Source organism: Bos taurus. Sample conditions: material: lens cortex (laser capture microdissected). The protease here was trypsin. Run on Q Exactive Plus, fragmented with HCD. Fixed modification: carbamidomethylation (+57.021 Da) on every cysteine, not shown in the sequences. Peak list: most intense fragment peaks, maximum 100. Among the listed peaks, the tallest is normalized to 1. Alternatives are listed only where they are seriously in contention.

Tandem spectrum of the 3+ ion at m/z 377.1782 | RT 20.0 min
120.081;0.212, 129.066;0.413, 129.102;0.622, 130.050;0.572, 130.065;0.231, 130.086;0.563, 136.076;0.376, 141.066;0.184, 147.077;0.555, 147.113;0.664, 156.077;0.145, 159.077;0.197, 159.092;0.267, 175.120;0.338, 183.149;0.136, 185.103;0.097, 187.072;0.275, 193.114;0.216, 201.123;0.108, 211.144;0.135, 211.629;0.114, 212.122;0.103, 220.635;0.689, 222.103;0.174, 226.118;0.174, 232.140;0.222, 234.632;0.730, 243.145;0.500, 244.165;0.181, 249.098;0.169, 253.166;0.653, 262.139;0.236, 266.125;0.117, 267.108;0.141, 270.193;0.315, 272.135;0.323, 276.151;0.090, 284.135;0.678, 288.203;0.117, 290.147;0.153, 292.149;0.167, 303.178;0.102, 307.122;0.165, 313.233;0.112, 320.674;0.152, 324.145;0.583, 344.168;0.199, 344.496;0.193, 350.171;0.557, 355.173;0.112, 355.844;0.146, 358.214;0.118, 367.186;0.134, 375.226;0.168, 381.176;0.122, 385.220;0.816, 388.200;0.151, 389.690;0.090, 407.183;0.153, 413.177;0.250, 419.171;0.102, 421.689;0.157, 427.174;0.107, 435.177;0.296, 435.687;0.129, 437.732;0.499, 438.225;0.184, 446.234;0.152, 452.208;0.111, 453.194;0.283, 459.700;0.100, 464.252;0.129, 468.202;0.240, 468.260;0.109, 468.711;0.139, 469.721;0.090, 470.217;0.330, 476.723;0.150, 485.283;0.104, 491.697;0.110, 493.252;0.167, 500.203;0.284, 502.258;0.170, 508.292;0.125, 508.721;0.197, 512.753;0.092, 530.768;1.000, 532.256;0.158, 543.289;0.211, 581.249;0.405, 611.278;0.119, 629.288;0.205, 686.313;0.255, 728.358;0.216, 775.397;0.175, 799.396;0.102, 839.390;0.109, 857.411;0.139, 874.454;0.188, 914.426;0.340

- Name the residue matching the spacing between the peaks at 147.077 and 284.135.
  The match is histidine (H): gap 137.058, residue mass 137.059.

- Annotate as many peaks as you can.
  y1-H2O+ 129.066, y1-NH3+ 130.050, y1+ 147.077, imm W 159.092, b3++ 193.114, b2-NH3+ 253.166, y2-H2O+ 266.125, y2-NH3+ 267.108, b2+ 270.193, y2+ 284.135, prec-CH4SO+++ 355.844, b3+ 385.220, int(RDM[Oxidation]) 419.171, y3-H2O+ 452.208, b4-CH4SO+ 468.260, y3+ 470.217, y7-CH4SO++ 476.723, y7++ 508.721, b4+ 532.256, y4-NH3+ 581.249

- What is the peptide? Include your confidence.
  IRDM[Oxidation]QWHQ
P(correct): 0.99